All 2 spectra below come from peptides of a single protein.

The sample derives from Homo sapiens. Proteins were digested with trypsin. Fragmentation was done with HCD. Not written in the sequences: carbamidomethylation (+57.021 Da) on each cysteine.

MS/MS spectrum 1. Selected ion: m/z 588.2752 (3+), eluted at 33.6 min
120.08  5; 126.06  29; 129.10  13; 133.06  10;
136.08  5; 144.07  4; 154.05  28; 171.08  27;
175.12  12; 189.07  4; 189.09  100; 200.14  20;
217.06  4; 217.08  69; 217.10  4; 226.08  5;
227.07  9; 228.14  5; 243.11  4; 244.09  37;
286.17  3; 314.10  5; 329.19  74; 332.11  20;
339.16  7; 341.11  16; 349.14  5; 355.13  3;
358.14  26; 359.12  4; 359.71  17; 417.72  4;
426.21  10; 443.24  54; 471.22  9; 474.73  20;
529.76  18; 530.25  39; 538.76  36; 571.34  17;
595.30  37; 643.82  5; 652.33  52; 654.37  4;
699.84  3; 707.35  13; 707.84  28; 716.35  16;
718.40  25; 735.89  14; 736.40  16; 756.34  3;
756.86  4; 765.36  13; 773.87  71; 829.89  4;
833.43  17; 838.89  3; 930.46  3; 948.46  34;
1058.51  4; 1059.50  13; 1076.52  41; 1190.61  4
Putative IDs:
1. SEDQNIQDDFKNPGR | very high
Peak identities:
F immonium: 120.08
y1: 175.12
a2: 189.09
int(NI-CO): 200.14
b2: 217.08
int(NI): 228.14
int(QN): 243.11
int(DQ): 244.09
y5++: 286.17
b3-H2O: 314.10
y3: 329.19
b3: 332.11
int(DQN): 358.14
int(QDD): 359.12
y6++: 359.71
y4-NH3: 426.21
y4: 443.24
int(DQNI): 471.22
y8++: 474.73
y9-H2O++: 529.76
y9-NH3++: 530.25
y9++: 538.76
y5: 571.34
y10++: 595.30
y11-NH3++: 643.82
y11++: 652.33
y12-H2O++: 707.35
y12-NH3++: 707.84
y12++: 716.35
y6: 718.40
y13-NH3++: 765.36
y13++: 773.87
y14-NH3++: 829.89
y7: 833.43
y8: 948.46
y9-H2O: 1058.51
y9-NH3: 1059.50
y9: 1076.52

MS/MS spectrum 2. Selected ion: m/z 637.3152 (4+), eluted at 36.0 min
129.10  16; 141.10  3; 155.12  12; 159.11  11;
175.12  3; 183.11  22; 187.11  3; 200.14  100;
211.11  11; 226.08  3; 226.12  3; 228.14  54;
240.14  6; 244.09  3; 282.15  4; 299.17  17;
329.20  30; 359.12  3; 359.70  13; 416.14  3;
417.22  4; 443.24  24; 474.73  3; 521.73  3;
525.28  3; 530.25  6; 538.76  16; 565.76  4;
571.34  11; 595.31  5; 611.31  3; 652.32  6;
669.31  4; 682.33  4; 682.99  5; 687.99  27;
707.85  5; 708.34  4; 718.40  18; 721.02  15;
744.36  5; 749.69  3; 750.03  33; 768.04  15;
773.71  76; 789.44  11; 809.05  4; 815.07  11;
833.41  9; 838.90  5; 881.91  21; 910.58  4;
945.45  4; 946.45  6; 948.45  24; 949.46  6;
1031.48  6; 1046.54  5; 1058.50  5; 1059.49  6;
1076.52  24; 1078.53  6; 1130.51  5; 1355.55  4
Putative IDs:
1. NLASVGNKSEDQNIQDDFKNPGR | very high
Peak identities:
int(SV-CO): 159.11
y1: 175.12
int(SV): 187.11
a2: 200.14
b2-NH3: 211.11
b2: 228.14
y6+++: 240.14
int(DQ): 244.09
b3-NH3: 282.15
b3: 299.17
y3: 329.20
int(QDD): 359.12
y6++: 359.70
y7++: 417.22
y4: 443.24
y8++: 474.73
y9-NH3++: 530.25
y9++: 538.76
y5: 571.34
y10++: 595.31
y11++: 652.32
y18+++: 687.99
y12-NH3++: 707.85
y6: 718.40
y19+++: 721.02
y20+++: 750.03
y21+++: 773.71
y15++: 881.91
y8: 948.45
y18++: 1031.48
y9-H2O: 1058.50
y9-NH3: 1059.49
y9: 1076.52

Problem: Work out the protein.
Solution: Zinc finger protein 670 (ZNF670, Q9BS34).

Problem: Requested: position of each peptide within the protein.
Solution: NLASVGNKSEDQNIQDDFKNPGR (39-61), SEDQNIQDDFKNPGR (47-61).

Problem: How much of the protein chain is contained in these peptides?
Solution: 6% coverage, from 23 of 389 residues.